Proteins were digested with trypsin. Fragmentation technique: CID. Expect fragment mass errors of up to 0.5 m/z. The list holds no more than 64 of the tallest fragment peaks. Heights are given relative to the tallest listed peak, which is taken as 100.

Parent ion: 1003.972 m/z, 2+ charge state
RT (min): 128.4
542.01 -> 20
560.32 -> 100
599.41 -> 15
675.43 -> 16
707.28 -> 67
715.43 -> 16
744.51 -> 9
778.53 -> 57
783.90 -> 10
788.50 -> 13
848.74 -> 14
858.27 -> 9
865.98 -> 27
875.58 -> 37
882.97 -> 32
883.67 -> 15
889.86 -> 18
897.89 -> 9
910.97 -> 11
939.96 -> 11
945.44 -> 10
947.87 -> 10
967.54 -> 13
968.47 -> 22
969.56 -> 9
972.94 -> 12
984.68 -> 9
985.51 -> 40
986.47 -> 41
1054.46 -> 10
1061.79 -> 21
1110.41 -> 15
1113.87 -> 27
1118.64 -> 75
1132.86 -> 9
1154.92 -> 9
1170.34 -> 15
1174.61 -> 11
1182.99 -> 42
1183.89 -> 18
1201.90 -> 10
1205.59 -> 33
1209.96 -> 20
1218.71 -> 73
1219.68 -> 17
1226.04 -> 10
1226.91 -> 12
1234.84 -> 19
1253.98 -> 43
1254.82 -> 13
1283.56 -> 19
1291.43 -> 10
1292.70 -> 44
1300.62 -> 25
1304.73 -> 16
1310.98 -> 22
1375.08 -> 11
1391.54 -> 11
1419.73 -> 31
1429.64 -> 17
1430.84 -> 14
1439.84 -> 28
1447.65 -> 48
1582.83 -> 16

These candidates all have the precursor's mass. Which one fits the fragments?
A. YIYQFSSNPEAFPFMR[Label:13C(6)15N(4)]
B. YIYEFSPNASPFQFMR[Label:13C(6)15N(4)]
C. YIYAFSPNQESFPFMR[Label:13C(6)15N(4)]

YIYQFSSNPEAFPFMR[Label:13C(6)15N(4)], choice A. In terms of matched b and y ions, the counts are 13 for A, 3 for B and 7 for C.

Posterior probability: 99%
Peak annotations: y4 at 560.32 | y5 at 707.28 | b5 at 715.43 | y6 at 778.53 | y14^2+ at 865.98 | b8-18 at 985.51 | b8-17 or y8-18 at 986.47 | y9 at 1118.64 | y10 at 1205.59 | b11-17 at 1283.56 | y11 at 1292.70 | b11 at 1300.62 | b12-18 at 1429.64 | y12 at 1439.84 | b12 at 1447.65